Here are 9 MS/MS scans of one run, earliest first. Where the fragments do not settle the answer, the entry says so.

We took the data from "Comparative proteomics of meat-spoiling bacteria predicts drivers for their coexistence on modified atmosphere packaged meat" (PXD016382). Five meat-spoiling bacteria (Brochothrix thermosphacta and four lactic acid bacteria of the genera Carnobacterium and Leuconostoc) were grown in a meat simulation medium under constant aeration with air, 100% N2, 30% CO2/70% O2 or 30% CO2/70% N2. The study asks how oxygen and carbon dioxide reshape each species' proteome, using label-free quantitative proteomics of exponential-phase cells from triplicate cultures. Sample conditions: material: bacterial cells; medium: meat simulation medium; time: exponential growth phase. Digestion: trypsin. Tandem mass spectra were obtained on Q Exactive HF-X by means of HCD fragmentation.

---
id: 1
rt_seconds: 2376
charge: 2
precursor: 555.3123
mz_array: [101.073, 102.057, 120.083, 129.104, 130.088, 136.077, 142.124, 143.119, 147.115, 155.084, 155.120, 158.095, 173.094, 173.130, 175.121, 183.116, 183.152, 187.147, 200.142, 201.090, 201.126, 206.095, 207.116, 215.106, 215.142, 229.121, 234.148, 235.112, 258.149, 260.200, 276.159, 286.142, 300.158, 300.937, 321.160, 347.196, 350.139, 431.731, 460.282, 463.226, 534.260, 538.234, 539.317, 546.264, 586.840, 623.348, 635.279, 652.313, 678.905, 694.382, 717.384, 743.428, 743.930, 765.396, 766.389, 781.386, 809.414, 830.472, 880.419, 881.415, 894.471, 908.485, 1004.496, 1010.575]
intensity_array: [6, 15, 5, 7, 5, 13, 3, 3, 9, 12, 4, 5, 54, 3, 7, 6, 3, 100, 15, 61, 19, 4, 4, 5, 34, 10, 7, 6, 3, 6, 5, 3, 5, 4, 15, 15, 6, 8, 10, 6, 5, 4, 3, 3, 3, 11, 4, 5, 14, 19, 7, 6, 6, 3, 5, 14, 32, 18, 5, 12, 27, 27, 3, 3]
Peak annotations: y1 = 147.12, y2 = 260.20, y7 = 781.39, y8 = 894.47, b2 = 215.14, y1-18 = 129.10, y1-17 = 130.09, y7-64 = 717.38, y8-64 = 830.47, a2 = 187.15, internal ADI = 300.16
Interpretation: TILSTM(+15.99)ADIK picked at isotope +1
ID confidence: weak

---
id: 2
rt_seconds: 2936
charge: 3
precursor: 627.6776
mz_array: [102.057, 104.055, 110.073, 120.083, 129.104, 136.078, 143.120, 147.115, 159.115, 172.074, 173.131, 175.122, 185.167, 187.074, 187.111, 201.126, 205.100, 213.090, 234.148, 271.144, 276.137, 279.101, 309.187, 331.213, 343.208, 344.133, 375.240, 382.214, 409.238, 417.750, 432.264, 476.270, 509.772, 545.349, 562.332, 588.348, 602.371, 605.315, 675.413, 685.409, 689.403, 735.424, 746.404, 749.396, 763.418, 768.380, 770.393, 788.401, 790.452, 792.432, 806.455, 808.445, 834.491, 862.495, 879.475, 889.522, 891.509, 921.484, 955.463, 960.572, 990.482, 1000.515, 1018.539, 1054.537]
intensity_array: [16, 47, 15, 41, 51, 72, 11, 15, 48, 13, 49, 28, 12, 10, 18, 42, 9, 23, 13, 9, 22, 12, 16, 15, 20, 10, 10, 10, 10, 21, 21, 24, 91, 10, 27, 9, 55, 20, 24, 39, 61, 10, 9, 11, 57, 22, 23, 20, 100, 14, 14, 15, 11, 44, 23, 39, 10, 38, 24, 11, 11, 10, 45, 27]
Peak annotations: y1 = 175.12, y3 = 331.21, y4 = 432.26, y5 = 545.35, y6 = 602.37, y7 = 689.40, y8 = 790.45, y9 = 889.52, b7 = 788.40, b9 = 990.48, b2-18 = 213.09, b7-18 = 770.39, a1 = 102.06, Imm-M = 104.06, Imm-F = 120.08
Interpretation: ETKPAFNMAVTSGLTGVR picked at isotope +2
ID confidence: strong
Elemental formula: C81H135N23O26S
Monoisotopic mass: 1877.9669 Da
Cleavages seen: 9 of 17

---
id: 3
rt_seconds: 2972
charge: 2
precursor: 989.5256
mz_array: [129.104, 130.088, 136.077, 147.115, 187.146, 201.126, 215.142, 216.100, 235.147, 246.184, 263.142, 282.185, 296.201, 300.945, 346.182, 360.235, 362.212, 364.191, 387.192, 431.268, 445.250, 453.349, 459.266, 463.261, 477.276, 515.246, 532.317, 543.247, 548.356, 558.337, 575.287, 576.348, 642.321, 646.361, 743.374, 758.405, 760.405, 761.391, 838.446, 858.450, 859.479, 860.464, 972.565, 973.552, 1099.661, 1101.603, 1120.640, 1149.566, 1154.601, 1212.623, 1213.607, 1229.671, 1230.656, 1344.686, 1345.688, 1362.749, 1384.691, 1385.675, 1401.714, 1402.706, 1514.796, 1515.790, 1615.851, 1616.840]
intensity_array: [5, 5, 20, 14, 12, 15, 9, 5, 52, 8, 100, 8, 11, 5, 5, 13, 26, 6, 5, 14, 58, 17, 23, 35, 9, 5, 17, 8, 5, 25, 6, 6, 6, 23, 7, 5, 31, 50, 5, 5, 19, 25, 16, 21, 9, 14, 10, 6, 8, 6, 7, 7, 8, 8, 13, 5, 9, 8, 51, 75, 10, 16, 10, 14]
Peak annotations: y1 = 147.12, y2 = 246.18, y3 = 360.24, y4 = 431.27, y5 = 532.32, y6 = 646.36, y7 = 760.41, y8 = 859.48, y9 = 972.57, y10 = 1101.60, y11 = 1230.66, y12 = 1345.69, y13 = 1402.71, y14 = 1515.79, y14^2 = 758.41, y15 = 1616.84, y16^2 = 858.45, b2 = 263.14, b3 = 362.21, b4 = 463.26, b5 = 576.35, y1-18 = 129.10, y1-17 = 130.09, y7-17 = 743.37, y11-18 = 1212.62, y11-17 = 1213.61, y13-18 = 1384.69, y13-17 = 1385.68, b4-18 = 445.25, b5-18 = 558.34, a2 = 235.15, a5 = 548.36, internal TI-28 = 187.15, internal VT = 201.13, internal TI = 215.14, internal NT = 216.10, internal TIGD = 387.19, Imm-Y = 136.08
Interpretation: YVVTIGDQ(+0.98)ELVNNTANVK
ID confidence: moderate
Runners-up: YVVTIGDQELVNNTANVK picked at isotope +1 - very weak; YVVTIGDQELVN(+0.98)NTANVK - very weak

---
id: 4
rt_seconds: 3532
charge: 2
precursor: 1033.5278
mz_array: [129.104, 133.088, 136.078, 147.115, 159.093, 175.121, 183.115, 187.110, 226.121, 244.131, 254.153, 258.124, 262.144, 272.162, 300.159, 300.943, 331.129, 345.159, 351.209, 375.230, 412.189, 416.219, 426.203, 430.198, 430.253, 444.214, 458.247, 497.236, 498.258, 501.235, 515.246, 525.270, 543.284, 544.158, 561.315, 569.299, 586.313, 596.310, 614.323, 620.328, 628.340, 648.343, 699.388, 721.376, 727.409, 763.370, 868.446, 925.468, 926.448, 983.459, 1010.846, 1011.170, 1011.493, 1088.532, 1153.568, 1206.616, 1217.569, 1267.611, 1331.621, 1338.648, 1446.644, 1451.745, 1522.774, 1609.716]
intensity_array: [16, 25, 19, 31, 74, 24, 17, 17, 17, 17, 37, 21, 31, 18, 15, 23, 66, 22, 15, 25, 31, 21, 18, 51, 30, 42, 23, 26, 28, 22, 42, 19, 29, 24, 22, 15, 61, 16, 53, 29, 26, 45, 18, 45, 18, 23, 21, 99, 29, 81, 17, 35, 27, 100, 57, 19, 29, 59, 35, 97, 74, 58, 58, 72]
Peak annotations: y1 = 147.12, y2 = 262.14, y3 = 375.23, y4 = 561.32, y5 = 648.34, y6 = 763.37, y8 = 983.46, y10 = 1153.57, y11 = 1267.61, y12 = 1338.65, y13 = 1451.75, y14 = 1522.77, b2 = 187.11, b3 = 244.13, b5 = 430.20, b6 = 543.28, b7 = 614.32, b8 = 727.41, y1-18 = 129.10, b3-18 = 226.12, b5-18 = 412.19, b6-18 = 525.27, b7-18 = 596.31, internal ADI = 300.16, internal SGAD = 331.13, Imm-Y = 136.08, Imm-W = 159.09
Interpretation: VSGADIALANGLGYDSWLDK picked at isotope +1
ID confidence: very strong
Elemental formula: C92H141N23O31
Monoisotopic mass: 2064.0164 Da
Cleavages seen: 15 of 19

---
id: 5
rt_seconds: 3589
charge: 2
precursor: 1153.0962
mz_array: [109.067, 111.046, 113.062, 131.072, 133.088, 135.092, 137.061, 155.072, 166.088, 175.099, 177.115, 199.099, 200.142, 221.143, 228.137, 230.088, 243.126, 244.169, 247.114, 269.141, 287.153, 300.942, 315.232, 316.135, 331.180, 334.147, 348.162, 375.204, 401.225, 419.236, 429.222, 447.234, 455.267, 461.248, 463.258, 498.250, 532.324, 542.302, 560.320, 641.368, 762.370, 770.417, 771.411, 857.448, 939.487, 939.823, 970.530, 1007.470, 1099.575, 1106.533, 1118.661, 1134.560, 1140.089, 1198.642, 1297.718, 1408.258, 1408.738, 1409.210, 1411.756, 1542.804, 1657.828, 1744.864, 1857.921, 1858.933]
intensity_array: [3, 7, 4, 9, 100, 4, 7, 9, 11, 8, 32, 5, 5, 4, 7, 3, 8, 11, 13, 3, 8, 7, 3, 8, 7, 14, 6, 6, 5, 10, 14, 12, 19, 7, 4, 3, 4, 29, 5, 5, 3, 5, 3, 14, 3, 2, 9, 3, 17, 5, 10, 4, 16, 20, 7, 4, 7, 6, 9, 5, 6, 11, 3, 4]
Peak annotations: y2 = 244.17, y4 = 455.27, y5 = 542.30, y6 = 641.37, y7 = 770.42, y8 = 857.45, y9 = 970.53, y10 = 1099.58, y11 = 1198.64, y12 = 1297.72, y13 = 1411.76, y14 = 1542.80, y15 = 1657.83, y16 = 1744.86, b2 = 247.11, b3 = 334.15, b4 = 447.23, b5 = 560.32, b7 = 762.37, b9 = 1007.47, b10 = 1106.53, b3-18 = 316.14, b4-18 = 429.22, a4 = 419.24, a5 = 532.32, internal M(+15.99)SL = 348.16, internal M(+15.99)SLL = 461.25
Interpretation: VM(+15.99)SLLSDMNVVELSEVSPNPK picked at isotope +1
ID confidence: very strong
Elemental formula: C98H166N24O35S2
Monoisotopic mass: 2303.1389 Da
Cleavages seen: 17 of 20

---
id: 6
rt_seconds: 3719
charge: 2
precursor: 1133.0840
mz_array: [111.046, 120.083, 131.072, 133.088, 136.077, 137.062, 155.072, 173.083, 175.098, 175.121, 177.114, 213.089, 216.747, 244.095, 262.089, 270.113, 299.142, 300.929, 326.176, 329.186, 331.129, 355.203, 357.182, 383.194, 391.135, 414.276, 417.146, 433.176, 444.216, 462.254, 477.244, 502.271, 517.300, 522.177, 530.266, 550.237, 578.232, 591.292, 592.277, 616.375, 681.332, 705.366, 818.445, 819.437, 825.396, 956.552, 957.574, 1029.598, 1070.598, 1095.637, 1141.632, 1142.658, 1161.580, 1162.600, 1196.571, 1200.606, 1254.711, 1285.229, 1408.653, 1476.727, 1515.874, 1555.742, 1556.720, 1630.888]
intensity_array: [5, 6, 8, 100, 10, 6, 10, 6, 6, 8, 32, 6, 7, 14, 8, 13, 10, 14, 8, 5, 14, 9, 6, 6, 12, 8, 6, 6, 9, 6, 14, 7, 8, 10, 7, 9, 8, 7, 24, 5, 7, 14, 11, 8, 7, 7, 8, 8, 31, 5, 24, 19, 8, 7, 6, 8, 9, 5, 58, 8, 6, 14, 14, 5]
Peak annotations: y1 = 175.12, y10 = 1070.60, y11 = 1141.63, y12 = 1254.71, b2 = 262.09, b3 = 391.14, b4 = 522.18, Imm-F = 120.08
Interpretation: M(+15.99)NEMINNFIAPGLEDLAVTR picked at isotope +1
ID confidence: weak
Runners-up: M(+15.99)NEMIN(+0.98)NFIAPGLEDLAVTR - very weak; M(+15.99)NEMINN(+0.98)FIAPGLEDLAVTR - very weak

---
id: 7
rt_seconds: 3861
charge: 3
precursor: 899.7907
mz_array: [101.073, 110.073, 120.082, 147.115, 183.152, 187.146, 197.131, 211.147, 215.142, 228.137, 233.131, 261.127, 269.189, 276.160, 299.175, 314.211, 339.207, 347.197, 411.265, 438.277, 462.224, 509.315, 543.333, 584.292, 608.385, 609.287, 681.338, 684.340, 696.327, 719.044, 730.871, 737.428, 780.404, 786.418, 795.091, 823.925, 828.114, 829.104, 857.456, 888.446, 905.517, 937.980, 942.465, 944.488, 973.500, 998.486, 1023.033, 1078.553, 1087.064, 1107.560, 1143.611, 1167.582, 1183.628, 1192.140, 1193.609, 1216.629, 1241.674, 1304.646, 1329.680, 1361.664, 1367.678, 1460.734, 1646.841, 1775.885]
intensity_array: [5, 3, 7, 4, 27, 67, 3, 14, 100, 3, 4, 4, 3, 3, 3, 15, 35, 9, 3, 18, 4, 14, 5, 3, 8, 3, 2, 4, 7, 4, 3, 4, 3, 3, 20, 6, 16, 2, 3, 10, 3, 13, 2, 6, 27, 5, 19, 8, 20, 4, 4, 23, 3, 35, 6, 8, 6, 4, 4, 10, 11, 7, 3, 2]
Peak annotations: y5 = 543.33, y7 = 786.42, y8 = 857.46, y9 = 944.49, y10 = 1107.56, y12 = 1367.68, y12^2 = 684.34, b8 = 998.49, b11 = 1329.68, Imm-H = 110.07, Imm-F = 120.08
Interpretation: GHIFWDELFALPYYSANEPTVAR picked at isotope +1
ID confidence: strong
Elemental formula: C128H178N30O35
Monoisotopic mass: 2695.3071 Da
Cleavages seen: 7 of 22

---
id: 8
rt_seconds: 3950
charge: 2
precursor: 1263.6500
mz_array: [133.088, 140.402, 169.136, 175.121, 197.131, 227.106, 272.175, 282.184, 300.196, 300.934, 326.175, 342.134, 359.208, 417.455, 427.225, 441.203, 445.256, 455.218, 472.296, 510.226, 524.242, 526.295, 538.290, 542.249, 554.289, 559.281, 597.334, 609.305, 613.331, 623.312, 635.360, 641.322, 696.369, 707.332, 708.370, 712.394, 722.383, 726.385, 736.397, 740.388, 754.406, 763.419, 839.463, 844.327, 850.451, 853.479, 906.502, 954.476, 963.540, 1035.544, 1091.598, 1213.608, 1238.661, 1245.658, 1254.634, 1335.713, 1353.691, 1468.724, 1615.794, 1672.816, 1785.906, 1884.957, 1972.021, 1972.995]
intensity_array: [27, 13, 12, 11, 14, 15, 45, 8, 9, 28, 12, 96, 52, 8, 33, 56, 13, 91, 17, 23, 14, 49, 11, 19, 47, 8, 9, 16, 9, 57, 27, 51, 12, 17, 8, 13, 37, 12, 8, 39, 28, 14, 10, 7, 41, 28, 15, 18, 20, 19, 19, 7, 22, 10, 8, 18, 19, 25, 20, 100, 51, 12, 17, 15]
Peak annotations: y1 = 175.12, y2 = 272.18, y3 = 359.21, y4 = 472.30, y5 = 635.36, y6 = 763.42, y7 = 850.45, y8 = 963.54, y9 = 1091.60, y10 = 1238.66, y11 = 1353.69, y12 = 1468.72, y13 = 1615.79, y14 = 1672.82, y15 = 1785.91, y16 = 1884.96, y17 = 1972.02, y21^2 = 1213.61, b2 = 197.13, b3 = 326.18, b4 = 441.20, b5 = 554.29, b6 = 641.32, b7 = 740.39, b8 = 853.48, b6-18 = 623.31, b7-18 = 722.38, a2 = 169.14, a5 = 526.30, a6 = 613.33, a7 = 712.39, parent-17^2 = 1254.63, internal PE = 227.11, internal ISV-18 = 282.18, internal ISV = 300.20, internal PED = 342.13, internal PEDI = 455.22, internal PEDIS = 542.25
Interpretation: VPEDISVIGFDDFQLSQYLSPR picked at isotope +1
ID confidence: very strong
Elemental formula: C115H173N27O37
Monoisotopic mass: 2524.2486 Da
Cleavages seen: 21 of 21

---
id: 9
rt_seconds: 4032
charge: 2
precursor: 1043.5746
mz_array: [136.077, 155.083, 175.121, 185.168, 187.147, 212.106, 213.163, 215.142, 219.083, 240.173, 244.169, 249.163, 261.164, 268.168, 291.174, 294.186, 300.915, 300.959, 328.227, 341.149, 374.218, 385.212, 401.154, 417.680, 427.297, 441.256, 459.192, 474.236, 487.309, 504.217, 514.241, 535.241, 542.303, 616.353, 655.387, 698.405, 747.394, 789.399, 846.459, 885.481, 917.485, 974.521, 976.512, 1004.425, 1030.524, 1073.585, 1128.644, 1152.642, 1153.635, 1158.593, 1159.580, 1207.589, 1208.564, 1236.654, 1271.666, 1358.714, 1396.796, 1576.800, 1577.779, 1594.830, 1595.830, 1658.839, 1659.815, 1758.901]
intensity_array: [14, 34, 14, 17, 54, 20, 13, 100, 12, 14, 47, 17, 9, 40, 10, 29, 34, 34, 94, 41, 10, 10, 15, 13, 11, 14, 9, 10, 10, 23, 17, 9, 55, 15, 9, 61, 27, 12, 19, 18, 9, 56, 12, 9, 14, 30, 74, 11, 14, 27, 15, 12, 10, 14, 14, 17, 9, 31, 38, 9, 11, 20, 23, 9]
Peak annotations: y2 = 294.19, y3 = 441.26, y4 = 542.30, y5 = 655.39, y8 = 1030.52, y9 = 1158.59, y10 = 1271.67, y11 = 1358.71, y14 = 1658.84, b2 = 215.14, b3 = 328.23, b4 = 427.30, y14-64 = 1594.83, a2 = 187.15, internal M(+15.99)LI = 374.22, internal LVGD = 385.21, internal IQDM(+15.99) = 504.22, y14-64 isotope = 1595.83
Interpretation: TILVGDQSIQDM(+15.99)LITFFK picked at isotope +1
ID confidence: strong
Runners-up: TILVGDQ(+0.98)SIQDM(+15.99)LITFFK - very weak
Elemental formula: C95H153N21O29S
Monoisotopic mass: 2084.0864 Da
Cleavages seen: 11 of 17